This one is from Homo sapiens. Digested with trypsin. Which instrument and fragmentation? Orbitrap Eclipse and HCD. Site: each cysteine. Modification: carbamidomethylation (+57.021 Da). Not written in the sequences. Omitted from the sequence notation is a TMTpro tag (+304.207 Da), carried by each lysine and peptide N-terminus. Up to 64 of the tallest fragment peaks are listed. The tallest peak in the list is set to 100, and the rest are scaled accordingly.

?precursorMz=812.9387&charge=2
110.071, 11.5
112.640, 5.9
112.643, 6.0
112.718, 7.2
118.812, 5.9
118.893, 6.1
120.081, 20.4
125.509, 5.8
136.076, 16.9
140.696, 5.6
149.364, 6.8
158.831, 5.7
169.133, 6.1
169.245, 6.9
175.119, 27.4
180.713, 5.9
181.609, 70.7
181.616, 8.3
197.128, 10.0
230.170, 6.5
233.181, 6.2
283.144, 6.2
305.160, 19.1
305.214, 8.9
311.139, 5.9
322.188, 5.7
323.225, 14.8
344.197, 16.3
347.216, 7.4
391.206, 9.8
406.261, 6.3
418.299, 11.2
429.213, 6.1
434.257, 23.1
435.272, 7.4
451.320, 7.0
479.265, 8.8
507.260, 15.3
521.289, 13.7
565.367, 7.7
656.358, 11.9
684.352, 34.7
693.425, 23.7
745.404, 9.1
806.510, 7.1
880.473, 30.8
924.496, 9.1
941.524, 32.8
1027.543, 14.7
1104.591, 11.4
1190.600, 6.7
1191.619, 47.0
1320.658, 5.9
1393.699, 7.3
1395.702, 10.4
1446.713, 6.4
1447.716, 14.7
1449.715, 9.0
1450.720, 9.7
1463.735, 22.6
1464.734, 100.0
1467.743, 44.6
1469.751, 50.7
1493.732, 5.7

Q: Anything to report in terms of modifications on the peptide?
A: No.

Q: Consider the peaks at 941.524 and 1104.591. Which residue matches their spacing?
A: The match is tyrosine (Y): gap 163.067, residue mass 163.063.

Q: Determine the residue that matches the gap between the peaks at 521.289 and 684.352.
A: Spacing 163.063 -> tyrosine (Y), residue mass 163.063.

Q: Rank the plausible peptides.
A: ESYPVFYLFR
Certainty: confident, 99%

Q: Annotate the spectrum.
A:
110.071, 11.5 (?)
112.640, 5.9 (?)
112.643, 6.0 (?)
112.718, 7.2 (?)
118.812, 5.9 (?)
118.893, 6.1 (?)
120.081, 20.4 (Imm-F)
125.509, 5.8 (?)
136.076, 16.9 (Imm-Y)
140.696, 5.6 (?)
149.364, 6.8 (?)
158.831, 5.7 (?)
169.133, 6.1 (?)
169.245, 6.9 (?)
175.119, 27.4 (y1)
180.713, 5.9 (?)
181.609, 70.7 (?)
181.616, 8.3 (?)
197.128, 10.0 (?)
230.170, 6.5 (?)
233.181, 6.2 (?)
283.144, 6.2 (?)
305.160, 19.1 (y2-NH3)
305.214, 8.9 (whole tag)
311.139, 5.9 (?)
322.188, 5.7 (y2)
323.225, 14.8 (?)
344.197, 16.3 (int PVF)
347.216, 7.4 (?)
391.206, 9.8 (?)
406.261, 6.3 (a1)
418.299, 11.2 (?)
429.213, 6.1 (?)
434.257, 23.1 (b1)
435.272, 7.4 (y3)
451.320, 7.0 (?)
479.265, 8.8 (?)
507.260, 15.3 (int YPVF)
521.289, 13.7 (b2)
565.367, 7.7 (?)
656.358, 11.9 (a3)
684.352, 34.7 (b3)
693.425, 23.7 (?)
745.404, 9.1 (y5)
806.510, 7.1 (?)
880.473, 30.8 (b5)
924.496, 9.1 (y7-NH3)
941.524, 32.8 (y7)
1027.543, 14.7 (b6)
1104.591, 11.4 (y8)
1190.600, 6.7 (b7)
1191.619, 47.0 (y9)
1320.658, 5.9 (?)
1393.699, 7.3 (?)
1395.702, 10.4 (?)
1446.713, 6.4 (?)
1447.716, 14.7 (?)
1449.715, 9.0 (?)
1450.720, 9.7 (?)
1463.735, 22.6 (?)
1464.734, 100.0 (?)
1467.743, 44.6 (?)
1469.751, 50.7 (?)
1493.732, 5.7 (?)

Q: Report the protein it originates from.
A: Endoplasmic reticulum resident protein 29 (ERP29, P30040), residues 113 to 122.